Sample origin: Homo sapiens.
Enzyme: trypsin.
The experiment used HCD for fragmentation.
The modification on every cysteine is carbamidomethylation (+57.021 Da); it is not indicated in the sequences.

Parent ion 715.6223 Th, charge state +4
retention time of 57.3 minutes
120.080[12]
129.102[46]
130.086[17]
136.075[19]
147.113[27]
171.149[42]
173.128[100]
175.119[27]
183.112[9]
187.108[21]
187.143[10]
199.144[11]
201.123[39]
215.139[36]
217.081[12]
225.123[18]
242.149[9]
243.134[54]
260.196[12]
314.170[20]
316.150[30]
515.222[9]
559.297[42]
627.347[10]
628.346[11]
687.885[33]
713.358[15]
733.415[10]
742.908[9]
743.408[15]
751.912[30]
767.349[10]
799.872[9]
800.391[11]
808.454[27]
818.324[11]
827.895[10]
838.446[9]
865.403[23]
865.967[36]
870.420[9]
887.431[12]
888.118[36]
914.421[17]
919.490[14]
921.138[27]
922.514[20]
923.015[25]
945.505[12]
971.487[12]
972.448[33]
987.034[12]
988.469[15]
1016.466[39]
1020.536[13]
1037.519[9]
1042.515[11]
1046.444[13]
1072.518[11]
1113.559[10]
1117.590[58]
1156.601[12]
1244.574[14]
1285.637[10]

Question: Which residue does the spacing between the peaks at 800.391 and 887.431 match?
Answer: Delta = 87.040; match: serine (S) (residue mass 87.032).

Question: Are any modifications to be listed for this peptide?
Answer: Yes. The peptide carries the following: deamidation on N5.

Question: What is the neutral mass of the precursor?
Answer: Evaluating 4 × (m/z − 1.00728) gives 2858.460 Da.

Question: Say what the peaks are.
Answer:
129.102 y1-H2O
130.086 y1-NH3
147.113 y1
171.149 a2
199.144 b2
201.123 y4-NH3^2
260.196 y2
316.150 internal-IDS
687.885 y13^2
713.358 b7
733.415 y7
742.908 y14-H2O^2
743.408 y14-NH3^2
751.912 y14^2
800.391 b8
808.454 y15^2
865.967 y16^2
887.431 b9
922.514 y17^2
923.015 y17^2+i
987.034 y18^2
988.469 a10
1016.466 b10
1244.574 b12

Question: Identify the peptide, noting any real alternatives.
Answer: VVGRN(+0.98)GESSELDLQGIRIDSDISGTLK, probability 99%

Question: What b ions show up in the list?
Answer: b2, b7, b8, b9, b10 and b12.

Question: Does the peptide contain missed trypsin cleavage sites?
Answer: Yes, 2; the enzyme did not cut after R4 and R17.

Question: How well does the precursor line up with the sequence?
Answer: Expected m/z 715.6228; deviation -0.7 ppm.